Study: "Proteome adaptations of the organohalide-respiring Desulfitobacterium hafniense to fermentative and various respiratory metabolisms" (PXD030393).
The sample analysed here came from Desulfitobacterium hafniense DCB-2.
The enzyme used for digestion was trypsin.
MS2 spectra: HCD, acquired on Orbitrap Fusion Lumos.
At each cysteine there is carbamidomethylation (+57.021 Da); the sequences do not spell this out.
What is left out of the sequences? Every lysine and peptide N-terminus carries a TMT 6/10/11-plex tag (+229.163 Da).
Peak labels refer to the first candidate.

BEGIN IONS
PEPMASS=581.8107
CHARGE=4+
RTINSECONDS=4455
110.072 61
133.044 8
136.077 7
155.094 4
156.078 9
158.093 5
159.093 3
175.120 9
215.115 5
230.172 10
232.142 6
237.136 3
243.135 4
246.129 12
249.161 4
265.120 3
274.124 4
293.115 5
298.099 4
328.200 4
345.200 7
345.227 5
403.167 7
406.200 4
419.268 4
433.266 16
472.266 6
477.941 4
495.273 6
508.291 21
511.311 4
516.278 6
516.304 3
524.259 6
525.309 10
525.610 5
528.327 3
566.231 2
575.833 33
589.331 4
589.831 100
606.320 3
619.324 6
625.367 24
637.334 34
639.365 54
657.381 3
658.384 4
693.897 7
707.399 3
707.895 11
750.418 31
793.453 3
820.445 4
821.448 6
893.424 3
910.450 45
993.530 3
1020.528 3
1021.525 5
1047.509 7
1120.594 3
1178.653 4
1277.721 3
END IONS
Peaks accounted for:
  175.120 y(1) +R
  232.142 y(2) +G
  345.227 y(3) +I
  508.291 y(4) +Y
  637.334 y(5) +E
  750.418 y(6) +I
  910.450 y(7) +C
  1047.509 y(8) +H
  524.259 y(8)^2+
  345.200 b(1) +D
  433.266 b(3)^2+ +YK
  525.309 b(5)^2+ +PS
  1178.653 b(6) +E
  589.831 b(6)^2+
  1277.721 b(7) +V
  639.365 b(7)^2+
  707.895 b(8)^2+ +H
  472.266 b(8)^3+
  525.610 b(9)^3+ +C
  606.320 b(11)^3+ +IE
  158.093 y(1)-17
  215.115 y(2)-17
  328.200 y(3)-17
  619.324 y(5)-18
  893.424 y(7)-17
  516.304 b(5)-18^2+
  237.136 internal-VH
  243.135 internal-IE
  246.129 internal-CI-28
  265.120 internal-EY-28
  274.124 internal-CI
  293.115 internal-EY
  298.099 internal-HC
  403.167 internal-CIE
  406.200 internal-IEY
  566.231 internal-CIEY
  110.072 immonium H
  133.044 immonium C(cam)
  136.077 immonium Y
  230.172 whole tag
Best hit: DYKPSEVHCIEYIGR
Confidence in the match: near certain
PTMs: only the fixed ones | Chemical formula: C98[13C]8H164N24[15N]2O30S | Calculated monoisotopic mass: 2323.2036 Da | Precursor error: +4.3 ppm | Explained intensity: 78% | Cleavages seen: 12 of 14 | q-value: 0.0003 | Protein: Transcriptional regulator, MarR family (Dhaf_2461, B8FU75) | Observed mass: 2323.214 Da | Residues whose order the peaks leave open: Y2-K3, P4-S5